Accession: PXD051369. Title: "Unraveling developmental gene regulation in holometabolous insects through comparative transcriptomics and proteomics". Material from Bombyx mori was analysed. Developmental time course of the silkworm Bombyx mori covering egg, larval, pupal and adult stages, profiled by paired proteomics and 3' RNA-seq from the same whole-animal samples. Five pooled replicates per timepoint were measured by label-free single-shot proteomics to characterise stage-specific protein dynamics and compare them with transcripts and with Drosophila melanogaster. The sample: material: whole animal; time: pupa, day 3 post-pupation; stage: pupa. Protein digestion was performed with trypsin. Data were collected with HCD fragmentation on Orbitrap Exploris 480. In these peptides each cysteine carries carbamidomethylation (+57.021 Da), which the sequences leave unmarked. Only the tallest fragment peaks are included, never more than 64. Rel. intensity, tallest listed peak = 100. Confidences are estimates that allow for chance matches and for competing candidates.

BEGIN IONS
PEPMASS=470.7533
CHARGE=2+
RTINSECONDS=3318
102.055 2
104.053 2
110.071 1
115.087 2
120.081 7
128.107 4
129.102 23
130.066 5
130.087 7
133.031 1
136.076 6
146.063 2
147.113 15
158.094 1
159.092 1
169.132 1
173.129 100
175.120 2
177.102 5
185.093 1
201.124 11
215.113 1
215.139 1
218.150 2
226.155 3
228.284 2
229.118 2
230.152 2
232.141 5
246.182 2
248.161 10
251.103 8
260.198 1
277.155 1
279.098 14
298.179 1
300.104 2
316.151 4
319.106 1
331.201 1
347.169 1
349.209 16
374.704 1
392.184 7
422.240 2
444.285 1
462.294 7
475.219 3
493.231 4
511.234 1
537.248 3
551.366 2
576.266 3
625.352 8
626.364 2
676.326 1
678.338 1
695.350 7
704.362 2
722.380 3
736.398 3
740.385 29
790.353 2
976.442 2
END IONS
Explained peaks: 147.113 y(1) +K | 248.161 y(2) +T | 349.209 y(3) +T | 462.294 y(4) +L | 625.352 y(5) +Y | 740.385 y(6) +D | 201.124 b(2) +SL | 316.151 b(3) +D | 129.102 y(1)-H2O | 130.087 y(1)-NH3 | 230.152 y(2)-H2O | 331.201 y(3)-H2O | 444.285 y(4)-H2O | 722.380 y(6)-H2O | 173.129 a(2) | 215.139 internal LT | 229.118 internal LD | 251.103 internal DY-CO | 277.155 internal YL | 279.098 internal DY | 392.184 internal LDY | 493.231 internal DYLT | 136.076 imm Y
Ranked matches:
1) SLDYLTTK	99%
Molecular formula: C42H69N9O15 | Calculated mass: 939.4913 Da | Explained intensity: 75% | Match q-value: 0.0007 | Observed mass: 939.492 Da | Order not shown by the fragments: S1-L2